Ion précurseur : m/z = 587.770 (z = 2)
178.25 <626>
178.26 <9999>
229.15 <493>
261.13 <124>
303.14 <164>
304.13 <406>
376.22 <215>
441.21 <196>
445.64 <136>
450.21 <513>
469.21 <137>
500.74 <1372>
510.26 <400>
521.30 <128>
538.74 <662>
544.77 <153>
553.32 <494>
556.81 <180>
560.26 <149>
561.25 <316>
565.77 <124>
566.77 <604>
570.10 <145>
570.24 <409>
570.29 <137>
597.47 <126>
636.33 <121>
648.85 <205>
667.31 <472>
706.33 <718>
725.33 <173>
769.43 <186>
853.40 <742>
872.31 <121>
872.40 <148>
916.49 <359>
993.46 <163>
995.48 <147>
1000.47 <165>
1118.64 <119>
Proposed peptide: SSFFQQFFH
Confidence in the match: 0.99
Modified residues: none
Elemental formula: C58H71N13O14
Theoretical neutral mass: 1173.5243 Da
Source protein: Cryptochrome-1 (CRY1, Q16526)
Organism: Homo sapiens
Precursor neutral mass: 1173.525 Da
Peak annotations:
178.25 <626> [unassigned]
178.26 <9999> [unassigned]
229.15 <493> [unassigned]
261.13 <124> [unassigned]
303.14 <164> [y2]
304.13 <406> [b3-H2O]
376.22 <215> [unassigned]
441.21 <196> [a4]
445.64 <136> [unassigned]
450.21 <513> [y3]
469.21 <137> [b4]
500.74 <1372> [y7++]
510.26 <400> [unassigned]
521.30 <128> [unassigned]
538.74 <662> [unassigned]
544.77 <153> [unassigned]
553.32 <494> [unassigned]
556.81 <180> [unassigned]
560.26 <149> [y4-H2O]
561.25 <316> [y4-NH3]
565.77 <124> [unassigned]
566.77 <604> [unassigned]
570.10 <145> [unassigned]
570.24 <409> [unassigned]
570.29 <137> [unassigned]
597.47 <126> [unassigned]
636.33 <121> [unassigned]
648.85 <205> [unassigned]
667.31 <472> [unassigned]
706.33 <718> [y5]
725.33 <173> [b6]
769.43 <186> [unassigned]
853.40 <742> [y6]
872.31 <121> [unassigned]
872.40 <148> [b7]
916.49 <359> [unassigned]
993.46 <163> [unassigned]
995.48 <147> [unassigned]
1000.47 <165> [y7]
1118.64 <119> [unassigned]

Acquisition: Material from Homo sapiens was analysed. Sample details: material: brain tumor tissue; clinical group: medulloblastoma; extract: HLA class I immunoprecipitation (W6/32). The peptides were analyzed without enzymatic digestion. The instrument was Orbitrap Fusion Lumos, and the fragmentation method was CID.